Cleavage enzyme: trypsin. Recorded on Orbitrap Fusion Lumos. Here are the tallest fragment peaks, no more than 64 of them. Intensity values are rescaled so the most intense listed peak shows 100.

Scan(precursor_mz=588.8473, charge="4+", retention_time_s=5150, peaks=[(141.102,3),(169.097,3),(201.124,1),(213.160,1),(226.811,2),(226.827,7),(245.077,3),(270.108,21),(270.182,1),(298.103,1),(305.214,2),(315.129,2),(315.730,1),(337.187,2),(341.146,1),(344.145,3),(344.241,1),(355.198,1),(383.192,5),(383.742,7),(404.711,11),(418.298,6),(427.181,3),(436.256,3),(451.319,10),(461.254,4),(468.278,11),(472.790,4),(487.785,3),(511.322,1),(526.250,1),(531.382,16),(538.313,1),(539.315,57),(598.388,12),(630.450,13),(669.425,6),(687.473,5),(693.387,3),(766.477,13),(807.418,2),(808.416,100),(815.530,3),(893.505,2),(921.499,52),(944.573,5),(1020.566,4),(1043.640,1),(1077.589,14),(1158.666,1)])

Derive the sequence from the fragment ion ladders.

The neutral mass is 2351.360 Da for the 4+ precursor at m/z 588.8473.

y series, read from the C-terminus, beginning at water plus a proton (19.018):
y1 451.319: +432.301 = K(+304.21)
y2 598.388: +147.069 = F
y3 669.425: +71.037 = A
y4 766.477: +97.052 = P
Difference between MH+ and the last y ion: 1585.89 = an unresolved gap

b series, read from the N-terminus, starting from a proton (1.007):
b1 418.298: +417.291 = L/I with the terminal +304.21
b2 531.382: +113.084 = L/I
b3 630.450: +99.068 = V
b4 687.473: +57.023 = G
b5 815.530: +128.057 = Q
b6 944.573: +129.043 = E
b7 1043.640: +99.067 = V
b8 1158.666: +115.026 = D

The complement of y 766.477 lies 428.23 from b 1158.666: an unresolved gap

Reading, N- to C-terminus: (+304.21)-LLVGQEVD[428.23 Da]PAFK(+304.21) (unresolved stretches are given as masses). L = Leu or Ile.

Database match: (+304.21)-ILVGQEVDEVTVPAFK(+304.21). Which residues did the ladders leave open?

428.23 = EVTV (calculated 428.227)
The whole peptide comes to 2351.360 Da, against 2351.360 measured.

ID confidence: 0.99
Peak annotations: 270.18 internal LVG | 305.21 intact tag | 315.13 internal GQE | 344.15 internal EVD | 383.74 y4 2+ | 418.30 b1 | 451.32 y1 | 531.38 b2 | 598.39 y2 | 630.45 b3 | 669.43 y3 | 687.47 b4 | 766.48 y4 | 815.53 b5 | 944.57 b6 | 1043.64 b7 | 1158.67 b8